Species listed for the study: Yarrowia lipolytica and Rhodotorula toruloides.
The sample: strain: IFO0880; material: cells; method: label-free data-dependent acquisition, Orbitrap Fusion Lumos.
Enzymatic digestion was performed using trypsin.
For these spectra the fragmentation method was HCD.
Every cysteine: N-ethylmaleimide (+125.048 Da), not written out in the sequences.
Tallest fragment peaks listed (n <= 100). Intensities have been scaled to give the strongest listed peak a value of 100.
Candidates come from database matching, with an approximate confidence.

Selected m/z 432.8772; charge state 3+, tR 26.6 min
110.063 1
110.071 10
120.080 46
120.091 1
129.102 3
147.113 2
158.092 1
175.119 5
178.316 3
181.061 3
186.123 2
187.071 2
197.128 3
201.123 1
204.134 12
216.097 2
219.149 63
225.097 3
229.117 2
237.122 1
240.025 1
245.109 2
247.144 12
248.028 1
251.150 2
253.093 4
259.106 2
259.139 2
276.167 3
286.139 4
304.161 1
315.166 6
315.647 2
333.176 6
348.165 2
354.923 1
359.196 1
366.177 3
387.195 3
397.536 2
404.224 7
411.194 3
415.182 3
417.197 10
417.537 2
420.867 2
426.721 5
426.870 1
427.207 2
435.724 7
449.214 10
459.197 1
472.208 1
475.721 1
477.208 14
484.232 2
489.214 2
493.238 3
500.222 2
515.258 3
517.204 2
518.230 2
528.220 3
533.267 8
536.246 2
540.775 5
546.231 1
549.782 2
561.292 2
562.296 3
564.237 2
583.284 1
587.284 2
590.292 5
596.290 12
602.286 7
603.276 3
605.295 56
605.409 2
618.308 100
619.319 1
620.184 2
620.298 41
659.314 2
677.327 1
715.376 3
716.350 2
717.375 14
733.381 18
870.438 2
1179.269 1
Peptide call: SQ(-nh3)LDHLSEQTR (0.75)
Measured neutral mass: 1295.610 Da
Marked peaks: 605.295 (y10^2) | 620.298 (y5) | 733.381 (y6) | 477.208 (int. Q(-nh3)LDH) | 596.290 (y10-18^2) | 110.071 (immonium H) | 533.267 (y4) | 602.286 (y5-18) | 404.224 (y3) | 435.724 (y7^2) | 426.721 (y7-18^2) | 175.119 (y1) | 540.775 (y9-18^2) | 493.238 (y8^2) | 366.177 (int. LDH) | 387.195 (y3-17) | 276.167 (y2) | 515.258 (y4-18) | 603.276 (y5-17) | 181.061 (b2-18) | 715.376 (y6-18) | 484.232 (y8-18^2) | 564.237 (b5) | 659.314 (b6-18) | 870.438 (y7) | 259.139 (y2-17) | 549.782 (y9^2) | 536.246 (a5) | 716.350 (y6-17) | 677.327 (b6) | 158.092 (y1-17) | 546.231 (b5-18) | 426.870 (precursor-18^3)